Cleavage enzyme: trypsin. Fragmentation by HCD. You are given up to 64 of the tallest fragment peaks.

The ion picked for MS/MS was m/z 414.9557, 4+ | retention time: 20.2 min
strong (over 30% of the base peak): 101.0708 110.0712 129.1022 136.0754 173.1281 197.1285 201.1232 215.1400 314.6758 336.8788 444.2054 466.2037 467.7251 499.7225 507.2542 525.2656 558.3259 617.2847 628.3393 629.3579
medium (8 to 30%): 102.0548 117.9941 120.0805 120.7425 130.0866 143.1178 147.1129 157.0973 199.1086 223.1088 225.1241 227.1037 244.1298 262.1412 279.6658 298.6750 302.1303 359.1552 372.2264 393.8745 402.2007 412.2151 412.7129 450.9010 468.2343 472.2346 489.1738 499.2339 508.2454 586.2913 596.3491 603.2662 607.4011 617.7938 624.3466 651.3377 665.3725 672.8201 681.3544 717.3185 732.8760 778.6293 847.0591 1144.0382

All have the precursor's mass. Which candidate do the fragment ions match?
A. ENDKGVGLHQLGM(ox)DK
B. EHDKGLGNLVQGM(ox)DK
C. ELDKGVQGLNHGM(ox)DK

Answer: C
Tally of matched b and y ions: 3 for A, 3 for B and 9 for C.

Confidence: high
Labelled peaks: 147.11: y1, 262.14: y2, 466.20: y4, 603.27: y5, 302.13: y5^2+, 359.16: y6^2+, 444.21: y8^2+, 508.25: y9^2+, 586.29: y11^2+, 472.23: y13^3+, 129.10: y1-18, 130.09: y1-17, 244.13: y2-18, 402.20: y4-64, 499.23: y9-18^2+, 499.72: y9-17^2+, 225.12: b2-18, 525.27: b5-18, 624.35: b6-18, 102.05: a1, 215.14: a2, 101.07: imm(Q), 110.07: imm(H)